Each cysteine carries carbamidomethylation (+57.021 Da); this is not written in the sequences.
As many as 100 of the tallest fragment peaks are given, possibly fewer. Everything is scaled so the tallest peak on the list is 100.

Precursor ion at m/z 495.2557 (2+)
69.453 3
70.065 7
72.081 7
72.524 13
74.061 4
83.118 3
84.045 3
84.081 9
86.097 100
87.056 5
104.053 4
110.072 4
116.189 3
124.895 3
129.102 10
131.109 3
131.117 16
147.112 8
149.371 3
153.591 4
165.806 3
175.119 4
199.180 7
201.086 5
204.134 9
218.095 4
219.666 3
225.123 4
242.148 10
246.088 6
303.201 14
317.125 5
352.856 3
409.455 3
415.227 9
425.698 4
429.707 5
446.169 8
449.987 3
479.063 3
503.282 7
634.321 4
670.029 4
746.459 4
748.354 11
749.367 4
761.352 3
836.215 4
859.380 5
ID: IQNMAEVGK
Reliability: 99%
Other candidates: none found
PTMs: none
Formula: C41H72N12O14S
Calculated mass: 988.5012 Da
Mass error: -4.4 ppm
Explained intensity: 62%
Bond coverage: 6 of 8
Protein match: Tryptophan synthase alpha chain (trpA, A0A0K2GCL9)
Position in protein: 214-222
Precursor neutral mass: 988.497 Da
Peak identities:
72.081: V immonium
84.045: E-18 immonium
84.081: K-17 immonium
86.097: L/I immonium
87.056: N immonium
104.053: M immonium
129.102: y1-18
147.112: y1
201.086: int AE
204.134: y2
218.095: int NM-28
225.123: b2-17
242.148: b2
246.088: int NM
303.201: y3
317.125: int NMA
429.707: y8-18^2
446.169: int NMAE
503.282: y5
634.321: y6

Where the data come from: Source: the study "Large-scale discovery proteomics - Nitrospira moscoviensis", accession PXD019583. Sample origin: Nitrospira moscoviensis. Conditions of this sample: run type: fraction series; strain: M-1; genome: NZ_CP011801.1; material: cells; medium: NOB mineral salts medium with nitrite; setting: membrane bioreactor, steady state; extract: soluble protein fraction, high pH reversed-phase fractionated; fraction: high pH fraction 8. The peptides come from proteins digested with trypsin. Measured on Q Exactive.